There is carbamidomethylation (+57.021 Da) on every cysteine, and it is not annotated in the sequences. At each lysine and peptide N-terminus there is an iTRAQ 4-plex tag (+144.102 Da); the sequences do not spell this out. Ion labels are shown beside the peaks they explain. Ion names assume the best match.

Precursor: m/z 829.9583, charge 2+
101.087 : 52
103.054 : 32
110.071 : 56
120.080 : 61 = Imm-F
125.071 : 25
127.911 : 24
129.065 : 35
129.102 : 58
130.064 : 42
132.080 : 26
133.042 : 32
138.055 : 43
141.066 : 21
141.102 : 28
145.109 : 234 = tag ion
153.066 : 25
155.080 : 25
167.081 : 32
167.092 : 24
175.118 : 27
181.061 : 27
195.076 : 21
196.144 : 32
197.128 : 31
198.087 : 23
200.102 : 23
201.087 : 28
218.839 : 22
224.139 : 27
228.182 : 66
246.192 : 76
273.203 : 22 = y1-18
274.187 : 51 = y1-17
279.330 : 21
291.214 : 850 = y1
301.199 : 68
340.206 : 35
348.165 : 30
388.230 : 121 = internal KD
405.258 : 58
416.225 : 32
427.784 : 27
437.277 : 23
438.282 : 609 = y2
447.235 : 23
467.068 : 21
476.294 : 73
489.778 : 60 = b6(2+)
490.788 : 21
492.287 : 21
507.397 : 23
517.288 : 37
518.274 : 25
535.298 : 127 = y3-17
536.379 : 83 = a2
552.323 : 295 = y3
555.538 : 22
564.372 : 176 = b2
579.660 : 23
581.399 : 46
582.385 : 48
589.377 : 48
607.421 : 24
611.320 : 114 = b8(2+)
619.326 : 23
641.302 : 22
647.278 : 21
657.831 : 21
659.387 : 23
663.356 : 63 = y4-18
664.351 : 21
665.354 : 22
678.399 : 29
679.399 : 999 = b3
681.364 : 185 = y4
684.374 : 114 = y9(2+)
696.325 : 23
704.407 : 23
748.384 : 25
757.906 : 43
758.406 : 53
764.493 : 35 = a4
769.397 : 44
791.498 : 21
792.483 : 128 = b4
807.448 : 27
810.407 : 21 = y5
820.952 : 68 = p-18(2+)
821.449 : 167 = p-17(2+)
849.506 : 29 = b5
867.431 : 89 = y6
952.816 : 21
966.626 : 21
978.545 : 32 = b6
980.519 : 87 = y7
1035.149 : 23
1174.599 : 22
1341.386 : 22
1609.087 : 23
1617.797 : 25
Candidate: FKDLGEENFK [99%]
PTMs: only the fixed ones
Monoisotopic mass: 1657.9041 Da
Error: -1.2 ppm
Share of listed intensity explained: 67%
Precursor neutral mass: 1657.902 Da
Stretches of unproven order: none

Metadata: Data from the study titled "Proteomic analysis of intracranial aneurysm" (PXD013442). Sample: Homo sapiens. The digest was prepared with trypsin. Spectra were recorded on LTQ Orbitrap using HCD fragmentation.